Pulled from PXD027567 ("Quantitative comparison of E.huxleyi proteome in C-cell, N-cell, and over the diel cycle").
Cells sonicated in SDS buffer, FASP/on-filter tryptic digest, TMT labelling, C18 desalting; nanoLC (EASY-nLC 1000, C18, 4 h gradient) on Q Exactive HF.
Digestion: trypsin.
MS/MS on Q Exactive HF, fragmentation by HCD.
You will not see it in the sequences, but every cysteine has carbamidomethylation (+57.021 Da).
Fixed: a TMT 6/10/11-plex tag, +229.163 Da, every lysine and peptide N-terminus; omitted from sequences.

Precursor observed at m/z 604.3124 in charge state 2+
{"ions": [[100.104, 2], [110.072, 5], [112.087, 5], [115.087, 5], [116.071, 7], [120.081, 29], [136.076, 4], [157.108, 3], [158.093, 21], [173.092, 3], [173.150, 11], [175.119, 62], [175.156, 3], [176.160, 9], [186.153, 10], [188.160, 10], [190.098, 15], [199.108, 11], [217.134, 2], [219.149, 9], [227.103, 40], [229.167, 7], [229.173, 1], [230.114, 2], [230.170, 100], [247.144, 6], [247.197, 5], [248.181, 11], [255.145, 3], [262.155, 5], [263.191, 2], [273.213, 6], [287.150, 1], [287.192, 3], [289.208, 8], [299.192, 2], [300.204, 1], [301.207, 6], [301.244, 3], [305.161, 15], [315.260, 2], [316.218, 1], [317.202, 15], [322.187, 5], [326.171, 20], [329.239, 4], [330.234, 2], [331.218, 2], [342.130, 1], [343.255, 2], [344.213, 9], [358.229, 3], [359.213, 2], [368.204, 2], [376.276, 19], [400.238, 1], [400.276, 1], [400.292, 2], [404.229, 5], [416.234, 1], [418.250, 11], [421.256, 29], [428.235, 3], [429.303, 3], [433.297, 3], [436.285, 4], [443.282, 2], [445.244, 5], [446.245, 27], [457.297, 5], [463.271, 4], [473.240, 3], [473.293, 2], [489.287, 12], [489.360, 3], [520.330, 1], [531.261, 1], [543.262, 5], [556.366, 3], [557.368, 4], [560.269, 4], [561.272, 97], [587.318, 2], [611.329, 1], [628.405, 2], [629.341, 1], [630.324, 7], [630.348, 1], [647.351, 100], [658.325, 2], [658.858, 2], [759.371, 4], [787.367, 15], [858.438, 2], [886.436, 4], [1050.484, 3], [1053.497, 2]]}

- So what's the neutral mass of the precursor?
  The m/z less the proton mass (1.00728), all multiplied by 2, is 1206.610 Da.

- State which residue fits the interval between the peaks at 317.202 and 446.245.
  Subtraction gives 129.043, which matches the residue mass of glutamate (E) (129.043).

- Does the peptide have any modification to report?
  Modifications to report: none.

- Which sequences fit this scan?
  SEDPEVFR, firm

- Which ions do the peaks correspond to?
  y1 (175.12); y2 (322.19); y3 (421.26); y5 (647.35); b1 (317.20); b2 (446.25); b3 (561.27); b4 (658.33); b5 (787.37); b6 (886.44); y1-18 (157.11); y1-17 (158.09); y2-17 (305.16); y3-17 (404.23); y5-18 (629.34); y5-17 (630.32); b2-18 (428.24); b3-18 (543.26); a1 (289.21); a2 (418.25); a5 (759.37); a6 (858.44); int PE-28 (199.11); int VF-28 (219.15); int PE (227.10); int VF (247.14); int PEV (326.17); int EDP (342.13); int PEVF (473.24); Imm-R-17 (112.09); Imm-F (120.08); tag ion (230.17)

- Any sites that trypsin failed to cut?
  Zero.

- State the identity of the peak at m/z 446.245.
  m/z 446.245, ion b2, the first 2 residues (SE), charge 1+.

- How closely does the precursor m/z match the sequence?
  The calculated m/z is 604.3115, so the error is +1.6 ppm.

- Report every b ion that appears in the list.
  b1, b2, b3, b4, b5 and b6.